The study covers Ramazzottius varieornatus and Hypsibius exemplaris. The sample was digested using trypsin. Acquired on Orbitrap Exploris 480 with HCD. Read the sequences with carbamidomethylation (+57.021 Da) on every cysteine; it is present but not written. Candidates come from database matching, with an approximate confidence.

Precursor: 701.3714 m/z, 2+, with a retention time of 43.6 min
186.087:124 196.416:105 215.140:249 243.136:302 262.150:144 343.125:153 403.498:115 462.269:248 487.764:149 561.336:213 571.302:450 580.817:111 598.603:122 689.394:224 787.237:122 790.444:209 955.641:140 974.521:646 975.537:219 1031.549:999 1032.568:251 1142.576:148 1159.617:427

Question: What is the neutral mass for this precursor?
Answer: Computed: 1400.728 Da. Method: (m/z − 1.00728) × 2.

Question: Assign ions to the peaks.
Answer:
  1031.549 y(10)
  974.521 y(9)
  571.302 y(11)-18(2+)
  1159.617 y(11)
  243.136 b(2)
  215.140 a(2)
  462.269 y(4)
  689.394 y(6)
  561.336 y(5)
  790.444 y(7)
  487.764 y(9)(2+)
  1142.576 y(11)-17
  262.150 y(2)
  186.087 internal-QG

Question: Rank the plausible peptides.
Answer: LEQGPSTQVTVSR [99%]

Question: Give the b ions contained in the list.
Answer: b2.

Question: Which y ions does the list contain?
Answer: y2, y4, y5, y6, y7, y9, y10 and y11.